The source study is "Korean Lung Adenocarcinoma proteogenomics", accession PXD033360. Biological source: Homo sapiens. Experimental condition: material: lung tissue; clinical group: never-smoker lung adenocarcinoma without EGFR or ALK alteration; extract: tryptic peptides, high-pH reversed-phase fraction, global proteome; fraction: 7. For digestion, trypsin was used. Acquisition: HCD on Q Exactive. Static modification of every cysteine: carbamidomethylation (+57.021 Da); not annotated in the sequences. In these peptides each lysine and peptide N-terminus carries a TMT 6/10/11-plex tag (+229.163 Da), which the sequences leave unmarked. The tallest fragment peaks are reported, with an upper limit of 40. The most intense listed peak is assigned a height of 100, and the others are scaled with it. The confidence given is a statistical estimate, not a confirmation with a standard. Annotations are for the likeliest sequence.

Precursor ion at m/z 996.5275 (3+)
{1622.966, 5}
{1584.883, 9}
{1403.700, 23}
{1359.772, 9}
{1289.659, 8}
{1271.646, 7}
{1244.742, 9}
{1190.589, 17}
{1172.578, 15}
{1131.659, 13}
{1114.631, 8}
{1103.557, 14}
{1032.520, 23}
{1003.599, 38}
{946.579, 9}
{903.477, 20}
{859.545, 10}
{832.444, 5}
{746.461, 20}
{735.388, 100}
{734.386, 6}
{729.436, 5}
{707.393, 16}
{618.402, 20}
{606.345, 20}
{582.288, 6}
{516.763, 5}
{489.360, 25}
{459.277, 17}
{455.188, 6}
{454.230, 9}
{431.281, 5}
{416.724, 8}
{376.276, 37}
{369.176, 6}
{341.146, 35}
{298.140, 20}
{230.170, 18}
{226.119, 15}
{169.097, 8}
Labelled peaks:
y1 +K	376.276
y2 +L	489.360
y3 +E	618.402
y4 +Q	746.461
y5 +L	859.545
y6 +S	946.579
y7 +G	1003.599
y8 +Q	1131.659
y9 +L	1244.742
y10 +D	1359.772
y12 +PQ	1584.883
b3 +TGA	459.277
b4 +F	606.345
b5 +E	735.388
b6 +P	832.444
b7 +A	903.477
b8 +E	1032.520
b9 +A	1103.557
b10 +S	1190.589
b11 +V	1289.659
b12 +N	1403.700
y4-NH3	729.436
y8-NH3	1114.631
b10-H2O	1172.578
b11-H2O	1271.646
a3	431.281
a5	707.393
int(PA)	169.097
int(PQ)	226.119
int(EPA)	298.140
int(PQD)	341.146
int(PAEA)	369.176
int(PQDL)	454.230
int(NPQD)	455.188
int(PQDLQ)	582.288
whole tag	230.170
Interpretation: TGAFEPAEASVNPQDLQGSLQELK - 0.99
Modifications: only the fixed ones; Molecular formula: C125[13C]8H213N31[15N]2O44; Error: -1.6 ppm; Taxon: Homo sapiens; Observed mass: 2986.561 Da; Order taken from the database: T1-A3, P13-Q14